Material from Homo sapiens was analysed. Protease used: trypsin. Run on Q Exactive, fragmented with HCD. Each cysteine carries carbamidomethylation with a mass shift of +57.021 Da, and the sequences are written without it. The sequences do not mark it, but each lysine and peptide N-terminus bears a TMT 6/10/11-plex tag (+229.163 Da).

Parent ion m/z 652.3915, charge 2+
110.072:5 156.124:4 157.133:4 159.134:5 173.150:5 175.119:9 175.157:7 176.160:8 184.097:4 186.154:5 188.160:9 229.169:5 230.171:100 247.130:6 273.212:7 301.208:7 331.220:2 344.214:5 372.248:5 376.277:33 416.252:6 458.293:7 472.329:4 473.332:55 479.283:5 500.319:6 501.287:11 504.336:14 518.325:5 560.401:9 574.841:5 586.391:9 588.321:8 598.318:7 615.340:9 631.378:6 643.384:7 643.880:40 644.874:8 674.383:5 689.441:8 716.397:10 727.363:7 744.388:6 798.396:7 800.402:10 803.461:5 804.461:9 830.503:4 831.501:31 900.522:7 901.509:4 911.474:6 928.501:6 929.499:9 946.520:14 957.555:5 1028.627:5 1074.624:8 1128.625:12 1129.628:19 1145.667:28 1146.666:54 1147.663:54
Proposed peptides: {"NRDEAIK": "98%"}
PTMs: only the fixed ones; Formula: C50[13C]8H100N14[15N]2O17; Share of listed intensity explained: 34%; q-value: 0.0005; From protein: Myosin-9 (MYH9, P35579); Species: Homo sapiens
Interpreted peaks:
* 230.171 = cleaved tag
* 643.880 = precursor-NH3²⁺
* 376.277 = y(1)
* 615.340 = b(3)
* 560.401 = y(3)
* 804.461 = y(5)
* 689.441 = y(4)
* 643.384 = precursor-H2O²⁺
* 727.363 = b(4)-NH3
* 598.318 = b(3)-NH3
* 798.396 = b(5)-NH3
* 744.388 = b(4)
* 928.501 = b(6)
* 500.319 = b(2)
* 911.474 = b(6)-NH3
* 344.214 = b(1)
* 472.329 = y(2)-NH3